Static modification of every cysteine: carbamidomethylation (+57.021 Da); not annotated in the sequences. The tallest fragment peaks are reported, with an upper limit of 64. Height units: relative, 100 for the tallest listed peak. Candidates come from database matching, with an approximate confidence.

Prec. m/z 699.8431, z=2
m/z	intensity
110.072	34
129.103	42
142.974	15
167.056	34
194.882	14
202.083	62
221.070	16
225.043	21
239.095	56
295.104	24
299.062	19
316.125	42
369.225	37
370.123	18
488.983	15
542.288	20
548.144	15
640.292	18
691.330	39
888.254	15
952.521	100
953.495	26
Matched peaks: 202.083: b2+, 316.125: b3+, 369.225: y3+, 542.288: y9++, 691.330: parent-NH3++, 952.521: y8+
Proposed peptide: NSNMPETQKPPR
Match confidence: strong, 90%
Modifications: none; Calculated monoisotopic mass: 1397.6721 Da; Precursor error: -0.4 ppm; Share of listed intensity explained: 44%; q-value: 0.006; Measured neutral mass: 1397.672 Da; Residues the ladder does not order: N1-S2, P5-K9, P10-R12

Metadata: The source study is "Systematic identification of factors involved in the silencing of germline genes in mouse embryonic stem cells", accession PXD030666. The biological material was derived from Mus musculus. Protease for the digest: trypsin. Mass spectrometer used: Q Exactive Plus.